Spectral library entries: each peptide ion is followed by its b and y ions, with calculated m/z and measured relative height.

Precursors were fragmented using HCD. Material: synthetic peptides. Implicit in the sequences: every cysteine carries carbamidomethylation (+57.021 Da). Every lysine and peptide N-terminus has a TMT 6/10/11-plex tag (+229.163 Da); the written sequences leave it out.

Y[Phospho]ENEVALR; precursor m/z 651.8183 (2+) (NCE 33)
175.119:100 (y1+)
288.203:19 (y2+)
359.240:37 (y3+)
458.309:44 (y4+)
473.200:15 (b1+)
587.351:10 (y5+)
602.242:14 (b2+)
701.394:14 (y6+)
716.285:14 (b3+)
830.437:9 (y7+)
845.328:56 (b4+)
944.396:38 (b5+)
1015.434:46 (b6+)
1128.518:27 (b7+)

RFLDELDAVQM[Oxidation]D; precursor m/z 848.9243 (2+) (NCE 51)
134.045:10 (y1+)
281.080:22 (y2+)
386.271:54 (b1+)
502.292:16 (b6++)
533.340:12 (b2+)
559.806:96 (b7++)
595.324:4 (b8++)
646.424:20 (b3+)
761.451:100 (b4+)
890.493:26 (b5+)
1003.577:6 (b6+)
1118.604:42 (b7+)
1189.641:2 (b8+)

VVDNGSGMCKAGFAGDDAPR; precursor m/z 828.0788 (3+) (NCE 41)
175.119:41 (y1+)
272.172:25 (y2+)
329.239:44 (b1+)
343.209:100 (y3+)
428.307:14 (b2+)
458.236:38 (y4+)
543.334:31 (b3+)
573.263:1 (y5+)
630.284:3 (y6+)
657.377:5 (b4+)
667.357:1 (y11++)
701.321:4 (y7+)
714.398:4 (b5+)
747.372:1 (y12++)
753.894:3 (b10++)
789.413:2 (b11++)
801.430:3 (b6+)
817.923:3 (b12++)
841.403:1 (y14++)
848.390:2 (y8+)
858.452:6 (b7+)
891.458:2 (b13++)
905.411:6 (y9+)
970.451:2 (y17++)
976.448:5 (y10+)
989.492:2 (b8+)
1013.000:2 (b16++)
1027.965:1 (y18++)
1070.514:4 (b17++)
1077.499:1 (y19++)
1149.523:2 (b9+)

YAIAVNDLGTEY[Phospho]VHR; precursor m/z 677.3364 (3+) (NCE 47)
175.119:70 (y1+)
312.178:14 (y2+)
393.234:44 (b1+)
411.246:8 (y3+)
464.271:100 (b2+)
577.355:87 (b3+)
648.392:87 (b4+)
654.276:11 (y4+)
747.460:12 (b5+)
783.319:6 (y5+)
884.366:5 (y6+)
941.388:13 (y7+)
976.530:8 (b7+)
1054.472:2 (y8+)

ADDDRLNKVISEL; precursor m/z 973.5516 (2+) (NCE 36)
301.207:74 (b1+)
416.234:41 (b2+)
531.261:50 (b3+)
646.288:51 (b4+)
650.911:62 (y9++)
693.891:76 (b8++)
708.425:100 (y10++)
743.425:77 (b9++)
765.938:58 (y11++)
799.967:73 (b10++)
802.389:17 (b5+)
843.483:39 (b11++)
908.004:69 (b12++)
1029.516:15 (b7+)
1031.630:12 (y7+)
1144.714:14 (y8+)
1300.815:21 (y9+)
1415.842:28 (y10+)
1530.869:19 (y11+)

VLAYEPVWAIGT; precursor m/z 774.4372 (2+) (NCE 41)
177.087:1 (y2+)
329.239:17 (b1+)
442.323:22 (b2+)
513.360:46 (b3+)
676.423:38 (b4+)
805.466:100 (b5+)
902.518:22 (b6+)
1001.587:34 (b7+)

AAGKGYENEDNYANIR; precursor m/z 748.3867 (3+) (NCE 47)
175.119:100 (y1+)
288.203:20 (y2+)
301.207:70 (b1+)
372.244:29 (b2+)
393.766:11 (b4++)
402.246:15 (y3+)
422.276:21 (b5++)
429.266:17 (b3+)
473.283:15 (y4+)
503.808:22 (b6++)
568.329:22 (b7++)
625.351:16 (b8++)
636.346:10 (y5+)
689.872:7 (b9++)
747.385:26 (b10++)
750.389:49 (y6+)
804.407:14 (b11++)
843.545:1 (b5+)
865.416:8 (y7+)
994.459:2 (y8+)
1108.502:6 (y9+)
1237.544:3 (y10+)
1457.629:2 (y12+)

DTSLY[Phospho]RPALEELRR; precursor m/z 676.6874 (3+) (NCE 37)
175.119:100 (y1+)
287.177:1 (y4++)
331.220:1 (y2+)
345.197:21 (b1+)
408.240:1 (y6++)
444.304:7 (y3+)
446.245:5 (b2+)
492.285:8 (y8++)
523.250:23 (b6++)
533.277:7 (b3+)
573.347:4 (y4+)
607.294:3 (b8++)
646.361:16 (b4+)
663.836:6 (b9++)
728.358:10 (b10++)
791.909:1 (y12++)
792.879:17 (b11++)
842.433:6 (y13++)
849.421:5 (b12++)
927.472:13 (b13++)
983.563:6 (y8+)

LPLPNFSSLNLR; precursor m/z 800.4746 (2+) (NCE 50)
175.119:63 (y1+)
288.203:14 (y2+)
343.254:100 (b1+)
402.246:9 (y3+)
440.307:26 (b2+)
515.330:7 (y4+)
553.391:42 (b3+)
602.362:7 (y5+)
689.394:7 (y6+)
764.487:10 (b5+)
836.462:7 (y7+)
950.505:5 (y8+)
1047.558:7 (y9+)
1257.695:3 (y11+)

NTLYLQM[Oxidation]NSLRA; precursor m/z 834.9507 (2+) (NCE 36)
246.156:7 (y2+)
344.213:56 (b1+)
359.240:9 (y3+)
445.261:58 (b2+)
446.272:12 (y4+)
558.345:69 (b3+)
560.315:16 (y5+)
721.408:88 (b4+)
790.427:8 (b11++)
834.492:100 (b5+)
948.493:5 (y8+)
962.551:45 (b6+)
1109.586:3 (b7+)
1111.556:7 (y9+)

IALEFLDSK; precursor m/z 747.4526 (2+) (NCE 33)
343.254:49 (b1+)
376.276:11 (y1+)
414.291:42 (b2+)
463.308:100 (y2+)
527.375:30 (b3+)
578.335:20 (y3+)
656.418:44 (b4+)
691.419:18 (y4+)
803.486:21 (b5+)
838.487:31 (y5+)
916.570:16 (b6+)
967.530:23 (y6+)
1031.597:53 (b7+)
1080.614:21 (y7+)
1118.630:5 (b8+)
1151.651:47 (y8+)

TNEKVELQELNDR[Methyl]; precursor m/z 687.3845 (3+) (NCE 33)
189.135:100 (y1+)
304.162:33 (y2+)
331.218:10 (b1+)
445.261:4 (b2+)
466.284:12 (b4++)
515.818:23 (b5++)
531.289:18 (y4+)
574.303:7 (b3+)
580.340:46 (b6++)
636.882:33 (b7++)
660.331:8 (y5+)
700.911:31 (b8++)
743.925:7 (y10++)
765.432:26 (b9++)
788.390:6 (y6+)
821.974:9 (b10++)
865.468:8 (y12++)
878.996:4 (b11++)
901.474:13 (y7+)
936.509:39 (b12++)
1030.516:5 (y8+)